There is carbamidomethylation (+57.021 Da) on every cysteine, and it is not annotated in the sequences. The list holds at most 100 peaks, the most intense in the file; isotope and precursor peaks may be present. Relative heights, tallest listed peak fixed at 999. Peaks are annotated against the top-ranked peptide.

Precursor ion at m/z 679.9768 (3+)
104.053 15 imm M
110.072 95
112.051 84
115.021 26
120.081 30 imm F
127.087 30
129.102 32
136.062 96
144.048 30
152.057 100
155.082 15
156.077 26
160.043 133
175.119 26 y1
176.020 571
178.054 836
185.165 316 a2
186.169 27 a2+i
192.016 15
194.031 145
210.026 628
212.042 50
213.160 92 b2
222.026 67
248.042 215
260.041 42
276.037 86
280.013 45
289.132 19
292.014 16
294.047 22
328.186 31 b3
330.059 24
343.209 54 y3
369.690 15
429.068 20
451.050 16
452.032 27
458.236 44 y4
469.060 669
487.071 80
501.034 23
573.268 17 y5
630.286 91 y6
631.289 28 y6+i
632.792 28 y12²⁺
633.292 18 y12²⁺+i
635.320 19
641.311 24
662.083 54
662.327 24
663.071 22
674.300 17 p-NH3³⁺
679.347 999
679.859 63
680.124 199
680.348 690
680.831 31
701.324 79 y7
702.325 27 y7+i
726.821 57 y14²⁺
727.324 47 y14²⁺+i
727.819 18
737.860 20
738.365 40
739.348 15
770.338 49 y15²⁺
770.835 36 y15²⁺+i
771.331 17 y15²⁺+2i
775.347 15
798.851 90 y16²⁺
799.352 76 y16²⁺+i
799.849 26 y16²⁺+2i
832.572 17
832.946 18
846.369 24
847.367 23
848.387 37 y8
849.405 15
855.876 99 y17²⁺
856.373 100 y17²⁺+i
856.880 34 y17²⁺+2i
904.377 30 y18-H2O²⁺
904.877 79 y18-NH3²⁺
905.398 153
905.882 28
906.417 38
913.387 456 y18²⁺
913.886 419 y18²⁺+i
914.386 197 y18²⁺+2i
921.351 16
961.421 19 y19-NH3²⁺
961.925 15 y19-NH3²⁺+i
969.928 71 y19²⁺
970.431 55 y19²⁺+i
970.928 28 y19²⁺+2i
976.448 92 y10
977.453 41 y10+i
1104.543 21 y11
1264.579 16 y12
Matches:
#1 VIDNGSGMCKAGFAGDDAPR | 99%
Modifications: only the fixed ones; Chemical formula: C83H132N26O30S2; Calculated mass: 2036.9044 Da; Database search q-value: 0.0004; Cleavage: one end was not made by the enzyme

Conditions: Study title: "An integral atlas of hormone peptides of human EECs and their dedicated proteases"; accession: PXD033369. The biological material was derived from Homo sapiens. Recorded for this sample: genotype: wild type. The proteins had been digested by trypsin. The mass spectrometer used for acquisition was Orbitrap Exploris 480.